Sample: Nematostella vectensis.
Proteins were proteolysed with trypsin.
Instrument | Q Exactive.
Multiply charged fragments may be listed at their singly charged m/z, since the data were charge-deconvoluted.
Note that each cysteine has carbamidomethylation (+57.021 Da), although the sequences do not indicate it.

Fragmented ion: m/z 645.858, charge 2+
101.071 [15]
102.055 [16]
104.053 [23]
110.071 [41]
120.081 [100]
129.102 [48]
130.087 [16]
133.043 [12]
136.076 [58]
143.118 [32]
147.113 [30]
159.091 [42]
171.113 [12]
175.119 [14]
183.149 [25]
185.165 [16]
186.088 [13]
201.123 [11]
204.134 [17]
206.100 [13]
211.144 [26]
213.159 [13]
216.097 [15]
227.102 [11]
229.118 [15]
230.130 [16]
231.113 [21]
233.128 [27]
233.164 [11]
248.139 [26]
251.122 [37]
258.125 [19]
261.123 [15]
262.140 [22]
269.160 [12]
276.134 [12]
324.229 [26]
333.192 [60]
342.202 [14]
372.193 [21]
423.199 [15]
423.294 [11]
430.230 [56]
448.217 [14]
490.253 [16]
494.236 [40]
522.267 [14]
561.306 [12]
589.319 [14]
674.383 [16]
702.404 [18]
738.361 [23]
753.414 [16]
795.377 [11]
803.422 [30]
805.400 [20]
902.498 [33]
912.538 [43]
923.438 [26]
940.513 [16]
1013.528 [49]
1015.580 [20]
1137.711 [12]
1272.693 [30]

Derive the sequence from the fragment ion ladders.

The precursor's neutral mass is 1289.701 Da, given m/z 645.858 and charge 2+.

We read the y series from the C-terminus, starting from water plus a proton (19.018):
y1 147.113: +128.095 = K
y2 333.192: +186.079 = W
y3 448.217: +115.025 = D
y4 561.306: +113.089 = L/I
y5 674.383: +113.077 = L/I
y6 803.422: +129.039 = E
y7 902.498: +99.076 = V
y8 1015.580: +113.082 = L/I
The whole peptide (MH+) lies 275.13 above the last y ion, matching maybe F + Q, or K + M(+15.99); order not shown

Result: <275.13>LVELLDWK, incomplete where a mass is shown. Leu and Ile weigh the same, so both are written L.

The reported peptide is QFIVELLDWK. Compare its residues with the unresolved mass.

QF accounts for the 275.13 gap (calc. 275.127).
The peptide's calculated mass is 1289.702 Da.

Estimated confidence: very high
Annotation:
| m/z | ion |
|---|---|
| 101.071 | a1 |
| 102.055 | imm(E) |
| 120.081 | imm(F) |
| 129.102 | y1-H2O |
| 130.087 | y1-NH3 |
| 147.113 | y1 |
| 159.091 | imm(W) |
| 248.139 | a2 |
| 258.125 | b2-H2O |
| 276.134 | b2 |
| 333.192 | y2 |
| 342.202 | internal IVE |
| 372.193 | b3-NH3 |
| 448.217 | y3 |
| 561.306 | y4 |
| 674.383 | y5 |
| 803.422 | y6 |
| 902.498 | y7 |
| 940.513 | b8-H2O |
| 1015.580 | y8 |